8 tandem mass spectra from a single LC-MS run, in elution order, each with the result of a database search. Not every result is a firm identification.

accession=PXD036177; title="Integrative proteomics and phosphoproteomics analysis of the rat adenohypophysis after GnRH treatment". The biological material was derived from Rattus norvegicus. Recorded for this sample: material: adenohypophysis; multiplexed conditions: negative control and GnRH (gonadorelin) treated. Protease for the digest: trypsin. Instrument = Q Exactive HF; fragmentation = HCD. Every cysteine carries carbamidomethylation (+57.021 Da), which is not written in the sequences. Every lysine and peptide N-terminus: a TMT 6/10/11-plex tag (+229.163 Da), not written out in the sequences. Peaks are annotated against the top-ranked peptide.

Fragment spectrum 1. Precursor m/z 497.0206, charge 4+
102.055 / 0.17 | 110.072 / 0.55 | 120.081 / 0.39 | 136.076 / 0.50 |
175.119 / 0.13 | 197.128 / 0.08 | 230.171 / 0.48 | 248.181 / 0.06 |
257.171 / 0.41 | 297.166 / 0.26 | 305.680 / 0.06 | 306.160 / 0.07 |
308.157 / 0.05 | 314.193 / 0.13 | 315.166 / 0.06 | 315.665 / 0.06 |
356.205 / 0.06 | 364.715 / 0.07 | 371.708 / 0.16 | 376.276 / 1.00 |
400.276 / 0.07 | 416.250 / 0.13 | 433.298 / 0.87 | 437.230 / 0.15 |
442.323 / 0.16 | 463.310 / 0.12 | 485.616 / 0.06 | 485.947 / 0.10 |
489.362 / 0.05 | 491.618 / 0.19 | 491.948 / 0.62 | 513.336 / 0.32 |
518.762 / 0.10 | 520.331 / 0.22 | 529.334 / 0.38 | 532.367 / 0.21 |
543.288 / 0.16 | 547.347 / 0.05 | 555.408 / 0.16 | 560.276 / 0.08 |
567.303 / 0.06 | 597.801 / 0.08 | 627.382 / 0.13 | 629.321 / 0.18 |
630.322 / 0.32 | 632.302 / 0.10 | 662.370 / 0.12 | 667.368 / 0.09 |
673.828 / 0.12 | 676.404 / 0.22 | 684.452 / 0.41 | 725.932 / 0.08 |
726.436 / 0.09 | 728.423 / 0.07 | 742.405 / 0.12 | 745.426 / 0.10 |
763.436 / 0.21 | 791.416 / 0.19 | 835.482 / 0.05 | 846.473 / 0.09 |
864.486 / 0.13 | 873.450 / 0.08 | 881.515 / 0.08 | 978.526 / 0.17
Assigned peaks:
110.072	imm H
120.081	imm F
136.076	imm Y
230.171	whole tag
306.160	b3-H2O++
315.166	b3++
371.708	b4++
376.276	y1
433.298	y2
437.230	b5++
518.762	b6++
532.367	y3
560.276	b7-H2O++
597.801	b8++
629.321	b3
632.302	b9-H2O++
742.405	b4
873.450	b5
Peptide matches: {"FDHIMYTGSTAVGK": "very strong, 99%"}
Precursor error: +2.0 ppm
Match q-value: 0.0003
Order taken from the database: F1-H3, T7-G8, S9-A11

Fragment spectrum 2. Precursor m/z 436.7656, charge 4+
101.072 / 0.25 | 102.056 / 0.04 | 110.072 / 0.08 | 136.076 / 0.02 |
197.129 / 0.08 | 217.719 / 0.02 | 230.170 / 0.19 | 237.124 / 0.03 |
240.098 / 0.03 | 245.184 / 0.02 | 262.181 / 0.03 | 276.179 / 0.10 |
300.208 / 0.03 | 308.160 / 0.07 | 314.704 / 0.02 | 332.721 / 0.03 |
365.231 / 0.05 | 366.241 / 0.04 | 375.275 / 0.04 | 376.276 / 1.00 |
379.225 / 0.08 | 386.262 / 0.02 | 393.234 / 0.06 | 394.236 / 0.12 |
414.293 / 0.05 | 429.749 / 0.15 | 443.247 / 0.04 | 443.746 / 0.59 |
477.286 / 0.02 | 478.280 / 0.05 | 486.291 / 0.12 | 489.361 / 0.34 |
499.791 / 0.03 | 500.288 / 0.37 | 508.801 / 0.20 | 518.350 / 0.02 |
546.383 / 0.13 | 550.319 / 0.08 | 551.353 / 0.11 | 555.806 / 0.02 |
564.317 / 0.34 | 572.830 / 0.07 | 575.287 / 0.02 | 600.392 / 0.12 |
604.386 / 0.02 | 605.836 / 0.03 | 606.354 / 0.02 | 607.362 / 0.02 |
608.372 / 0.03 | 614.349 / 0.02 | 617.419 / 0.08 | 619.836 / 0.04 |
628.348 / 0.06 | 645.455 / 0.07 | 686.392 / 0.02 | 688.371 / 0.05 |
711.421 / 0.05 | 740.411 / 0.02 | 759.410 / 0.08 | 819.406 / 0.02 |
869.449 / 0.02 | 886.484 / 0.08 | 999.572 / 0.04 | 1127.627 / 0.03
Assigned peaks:
101.072	imm Q
102.056	imm E
230.170	whole tag
245.184	y2++
314.704	b3++
376.276	y1
379.225	b4++
443.746	b5++
489.361	y2
500.288	b6++
550.319	y7-NH3++
555.806	b7-NH3++
564.317	b7++
614.349	y8-H2O++
617.419	y3
619.836	b8-NH3++
628.348	b8++
740.411	b4-NH3
886.484	b5
999.572	b6
1127.627	b7
Peptide matches: {"RLEEELQQLK": "very strong, 99%"}
Precursor error: +2.1 ppm
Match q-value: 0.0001
Order taken from the database: R1-E3

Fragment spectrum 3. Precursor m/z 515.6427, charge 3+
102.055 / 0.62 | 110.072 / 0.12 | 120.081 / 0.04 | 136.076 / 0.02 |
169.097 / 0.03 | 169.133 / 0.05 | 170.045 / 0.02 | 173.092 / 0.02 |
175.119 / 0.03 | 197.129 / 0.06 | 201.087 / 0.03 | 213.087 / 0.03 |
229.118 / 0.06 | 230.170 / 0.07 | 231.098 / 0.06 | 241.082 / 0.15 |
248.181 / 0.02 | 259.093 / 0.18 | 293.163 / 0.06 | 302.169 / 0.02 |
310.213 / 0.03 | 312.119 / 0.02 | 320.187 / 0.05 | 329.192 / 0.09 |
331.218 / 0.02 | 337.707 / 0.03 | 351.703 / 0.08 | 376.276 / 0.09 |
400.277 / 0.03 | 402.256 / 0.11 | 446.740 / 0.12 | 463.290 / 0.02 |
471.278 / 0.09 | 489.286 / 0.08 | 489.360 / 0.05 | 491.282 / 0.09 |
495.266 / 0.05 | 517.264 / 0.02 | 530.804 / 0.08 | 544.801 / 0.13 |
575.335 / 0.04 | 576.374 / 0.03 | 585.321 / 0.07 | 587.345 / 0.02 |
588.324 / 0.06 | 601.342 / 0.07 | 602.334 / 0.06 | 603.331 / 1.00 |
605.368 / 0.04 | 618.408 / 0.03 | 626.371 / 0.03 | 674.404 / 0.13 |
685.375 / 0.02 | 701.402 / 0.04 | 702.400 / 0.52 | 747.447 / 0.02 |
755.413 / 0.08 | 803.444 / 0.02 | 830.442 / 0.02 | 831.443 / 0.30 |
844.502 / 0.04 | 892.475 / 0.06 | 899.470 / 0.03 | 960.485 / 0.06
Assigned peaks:
102.055	imm E
120.081	imm F
230.170	whole tag
376.276	y1
463.290	a3
471.278	y6++
489.360	y2
491.282	b3
618.408	y3
747.447	y4
844.502	y5
Peptide matches: {"GGFLPPEEIK": "strong, 90%"}
Precursor error: +3.0 ppm
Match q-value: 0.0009
Order taken from the database: G1-F3

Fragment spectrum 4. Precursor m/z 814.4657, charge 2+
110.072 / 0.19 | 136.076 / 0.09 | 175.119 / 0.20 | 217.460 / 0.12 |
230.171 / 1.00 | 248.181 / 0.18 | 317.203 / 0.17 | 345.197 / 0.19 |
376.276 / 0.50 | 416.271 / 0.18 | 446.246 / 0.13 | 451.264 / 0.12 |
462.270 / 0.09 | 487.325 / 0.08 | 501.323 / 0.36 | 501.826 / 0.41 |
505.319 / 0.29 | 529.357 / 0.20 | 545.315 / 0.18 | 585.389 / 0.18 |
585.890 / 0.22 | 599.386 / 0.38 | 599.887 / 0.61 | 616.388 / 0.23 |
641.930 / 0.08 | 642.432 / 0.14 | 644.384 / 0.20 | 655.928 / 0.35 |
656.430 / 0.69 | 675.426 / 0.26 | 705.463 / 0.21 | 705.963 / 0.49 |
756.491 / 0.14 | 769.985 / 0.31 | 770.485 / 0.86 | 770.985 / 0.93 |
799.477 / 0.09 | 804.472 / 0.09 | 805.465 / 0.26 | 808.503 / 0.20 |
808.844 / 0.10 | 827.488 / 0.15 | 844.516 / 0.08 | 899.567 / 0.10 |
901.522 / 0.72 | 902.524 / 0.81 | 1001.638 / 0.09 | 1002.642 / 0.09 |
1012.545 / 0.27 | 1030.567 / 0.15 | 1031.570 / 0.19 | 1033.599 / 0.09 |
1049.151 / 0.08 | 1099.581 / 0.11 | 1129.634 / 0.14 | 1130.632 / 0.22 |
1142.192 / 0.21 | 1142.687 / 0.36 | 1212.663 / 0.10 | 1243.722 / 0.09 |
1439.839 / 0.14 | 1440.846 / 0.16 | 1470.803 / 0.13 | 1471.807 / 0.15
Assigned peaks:
175.119	y1
230.171	whole tag
317.203	b1
416.271	b2
462.270	y4
529.357	b3
616.388	b4
805.465	prec-H2O++
827.488	b6
1012.545	y9
1099.581	y10
1212.663	y11
Peptide matches: {"SVLSPNPLELSSR": "strong, 90%"}
Precursor error: +1.5 ppm
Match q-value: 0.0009
Order taken from the database: P5-N6, P7-E9, L10-S12
Looks chimeric with: DTVVKPVIVEPEGIEK/3 at m/z 813.83, with y1 376.276, b2 446.246, y2 505.319, b3 545.315, b4 644.384, y4 675.426, y5 804.472, y6 901.522, b5 1001.638, y7 1030.567, y8 1129.634

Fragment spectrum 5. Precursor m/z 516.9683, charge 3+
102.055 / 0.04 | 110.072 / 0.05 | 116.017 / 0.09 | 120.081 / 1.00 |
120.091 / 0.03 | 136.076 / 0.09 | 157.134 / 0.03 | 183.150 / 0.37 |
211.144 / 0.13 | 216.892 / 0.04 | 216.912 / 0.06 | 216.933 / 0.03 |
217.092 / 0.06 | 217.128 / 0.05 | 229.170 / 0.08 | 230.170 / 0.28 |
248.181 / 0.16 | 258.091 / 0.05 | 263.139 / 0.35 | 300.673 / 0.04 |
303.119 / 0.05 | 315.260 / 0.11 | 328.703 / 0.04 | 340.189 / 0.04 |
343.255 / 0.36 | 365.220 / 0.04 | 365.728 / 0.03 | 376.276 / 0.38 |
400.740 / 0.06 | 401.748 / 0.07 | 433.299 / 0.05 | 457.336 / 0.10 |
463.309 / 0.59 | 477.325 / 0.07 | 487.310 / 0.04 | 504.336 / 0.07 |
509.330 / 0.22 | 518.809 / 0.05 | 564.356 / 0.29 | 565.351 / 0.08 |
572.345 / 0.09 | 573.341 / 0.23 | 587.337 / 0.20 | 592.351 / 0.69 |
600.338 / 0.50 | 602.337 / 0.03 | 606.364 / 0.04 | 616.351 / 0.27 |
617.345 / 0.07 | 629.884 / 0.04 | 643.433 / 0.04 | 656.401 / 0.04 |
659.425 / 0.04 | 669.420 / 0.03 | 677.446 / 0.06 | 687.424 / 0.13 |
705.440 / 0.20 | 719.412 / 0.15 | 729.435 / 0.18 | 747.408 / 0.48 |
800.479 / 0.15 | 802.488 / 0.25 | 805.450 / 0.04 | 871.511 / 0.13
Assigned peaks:
102.055	imm E
120.081	imm F
183.150	int. PI-CO
211.144	int. PI
230.170	whole tag
258.091	int. PC
315.260	a1
340.189	int. PIE
343.255	b1
376.276	y1
401.748	y5++
463.309	y2
572.345	a3
592.351	y3
600.338	b3
687.424	y4-H2O
705.440	y4
719.412	a4
747.408	b4
802.488	y5
Peptide matches: {"IPCFPIESK": "very strong, 99%"}
Precursor error: +2.8 ppm
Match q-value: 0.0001
Order taken from the database: P2-C3
Looks chimeric with: SLGEIAALTSK/3 at m/z 516.65, with b3 487.310, y3 564.356, b4 616.351, b5 729.435, b7 871.511

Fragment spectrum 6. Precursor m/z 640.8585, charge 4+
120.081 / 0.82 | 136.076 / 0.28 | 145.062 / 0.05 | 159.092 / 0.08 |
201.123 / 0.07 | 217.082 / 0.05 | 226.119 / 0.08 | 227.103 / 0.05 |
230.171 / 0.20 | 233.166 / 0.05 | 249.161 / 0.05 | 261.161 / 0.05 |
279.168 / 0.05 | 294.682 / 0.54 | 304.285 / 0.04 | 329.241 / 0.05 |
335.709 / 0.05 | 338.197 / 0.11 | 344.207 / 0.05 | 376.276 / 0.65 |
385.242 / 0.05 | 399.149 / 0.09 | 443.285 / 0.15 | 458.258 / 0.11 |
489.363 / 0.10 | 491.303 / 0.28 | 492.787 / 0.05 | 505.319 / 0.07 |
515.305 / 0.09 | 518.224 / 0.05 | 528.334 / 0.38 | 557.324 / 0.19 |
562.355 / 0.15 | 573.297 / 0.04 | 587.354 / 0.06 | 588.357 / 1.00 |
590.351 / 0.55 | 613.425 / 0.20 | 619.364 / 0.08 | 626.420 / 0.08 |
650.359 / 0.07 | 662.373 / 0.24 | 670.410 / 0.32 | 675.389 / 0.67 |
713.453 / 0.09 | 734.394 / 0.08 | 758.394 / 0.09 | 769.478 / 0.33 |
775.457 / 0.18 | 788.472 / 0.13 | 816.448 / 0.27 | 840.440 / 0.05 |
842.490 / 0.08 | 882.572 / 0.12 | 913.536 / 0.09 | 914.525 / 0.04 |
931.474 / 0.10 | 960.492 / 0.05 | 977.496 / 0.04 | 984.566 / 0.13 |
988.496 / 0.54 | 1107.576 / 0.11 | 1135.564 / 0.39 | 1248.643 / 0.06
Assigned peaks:
136.076	imm Y
230.171	whole tag
344.207	b1
376.276	y1
458.258	b2
489.363	y2
492.787	y7++
557.324	b3
626.420	y3
650.359	y10++
670.410	b4
713.453	y4
758.394	y12++
769.478	b5
842.490	y5
882.572	b6
913.536	y6
984.566	y7
Peptide matches: {"NNVLVLYSESEVAAESHLK": "very strong, 99%"}
Precursor error: +3.9 ppm
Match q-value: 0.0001
Order taken from the database: S8-E9, S10-V12

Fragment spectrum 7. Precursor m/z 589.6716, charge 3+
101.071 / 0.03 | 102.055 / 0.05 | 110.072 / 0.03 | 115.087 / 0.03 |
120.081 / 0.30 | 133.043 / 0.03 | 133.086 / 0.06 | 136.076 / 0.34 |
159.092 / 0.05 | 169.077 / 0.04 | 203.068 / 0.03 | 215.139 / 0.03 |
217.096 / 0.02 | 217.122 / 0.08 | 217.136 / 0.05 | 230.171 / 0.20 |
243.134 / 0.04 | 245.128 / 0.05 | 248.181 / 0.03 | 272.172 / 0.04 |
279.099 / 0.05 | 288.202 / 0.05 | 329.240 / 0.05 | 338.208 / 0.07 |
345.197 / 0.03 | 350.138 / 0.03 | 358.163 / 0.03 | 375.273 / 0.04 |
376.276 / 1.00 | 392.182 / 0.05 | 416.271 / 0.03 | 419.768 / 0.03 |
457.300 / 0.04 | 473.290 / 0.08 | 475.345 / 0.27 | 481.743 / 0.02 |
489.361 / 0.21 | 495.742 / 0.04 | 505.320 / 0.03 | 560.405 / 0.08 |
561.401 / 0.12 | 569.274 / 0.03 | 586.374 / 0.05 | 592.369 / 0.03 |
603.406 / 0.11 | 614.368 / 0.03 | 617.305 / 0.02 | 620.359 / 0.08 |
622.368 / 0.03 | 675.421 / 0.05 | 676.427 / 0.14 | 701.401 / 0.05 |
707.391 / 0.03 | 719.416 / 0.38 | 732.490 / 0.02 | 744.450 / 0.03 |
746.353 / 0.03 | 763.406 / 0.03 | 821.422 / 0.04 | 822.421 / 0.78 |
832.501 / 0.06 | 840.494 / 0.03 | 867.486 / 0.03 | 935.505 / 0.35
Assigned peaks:
102.055	imm E
120.081	imm F
203.068	int. SD
215.139	int. IE-CO
230.171	whole tag
243.134	int. IE
329.240	b1
350.138	int. FSD
358.163	int. IED
376.276	y1
416.271	b2
473.290	b3
475.345	y2
592.369	a4
620.359	b4
701.401	y4-H2O
707.391	b5
719.416	y4
822.421	b6
832.501	y5
935.505	b7
Peptide matches: {"VSGFSDLIEDVK": "very strong, 99%"}
Precursor error: +3.5 ppm
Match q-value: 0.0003
Order taken from the database: E9-D10

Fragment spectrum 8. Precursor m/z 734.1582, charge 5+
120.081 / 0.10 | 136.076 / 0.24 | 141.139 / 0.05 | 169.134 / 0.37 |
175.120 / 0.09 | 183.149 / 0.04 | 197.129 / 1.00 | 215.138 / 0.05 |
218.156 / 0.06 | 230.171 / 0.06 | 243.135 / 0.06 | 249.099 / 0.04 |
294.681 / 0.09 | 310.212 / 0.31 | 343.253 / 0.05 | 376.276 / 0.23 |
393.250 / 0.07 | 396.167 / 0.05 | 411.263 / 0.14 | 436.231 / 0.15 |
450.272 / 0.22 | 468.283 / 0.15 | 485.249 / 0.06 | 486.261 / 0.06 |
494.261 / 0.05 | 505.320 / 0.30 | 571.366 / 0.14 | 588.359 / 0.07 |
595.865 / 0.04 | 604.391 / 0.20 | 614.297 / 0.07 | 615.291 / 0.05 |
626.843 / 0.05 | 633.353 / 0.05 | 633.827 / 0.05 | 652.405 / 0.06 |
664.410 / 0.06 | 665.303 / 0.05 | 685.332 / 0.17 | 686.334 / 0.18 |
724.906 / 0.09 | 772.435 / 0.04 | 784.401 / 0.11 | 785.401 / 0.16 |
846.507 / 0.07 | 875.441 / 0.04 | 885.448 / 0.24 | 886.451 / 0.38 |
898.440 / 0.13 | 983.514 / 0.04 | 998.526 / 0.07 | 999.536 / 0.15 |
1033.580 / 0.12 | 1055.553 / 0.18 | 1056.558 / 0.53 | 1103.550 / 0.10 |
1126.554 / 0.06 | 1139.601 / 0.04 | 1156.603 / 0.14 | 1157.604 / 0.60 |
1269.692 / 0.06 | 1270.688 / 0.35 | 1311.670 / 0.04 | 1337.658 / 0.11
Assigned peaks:
120.081	imm F
136.076	imm Y
230.171	whole tag
294.681	y3++
376.276	y1
588.359	y3
633.353	y10++
772.435	y5
Peptide matches: {"NPANYFAEVEQMAFDPSNM[Oxidation]PPGIEPSPDK": "very weak, 30%", "NPANYFAEVEQM[Oxidation]AFDPSNMPPGIEPSPDK": "very weak, 20%", "WGPWEPCSVSCGGGHQSRQRSCVDPPPK": "very weak, 20%"}
Looks chimeric with: LLDLFSDNFR/2 at m/z 734.91, with y1 175.120, y3 436.231, b3 571.366, y7 898.440, b7 1033.580, y9 1126.554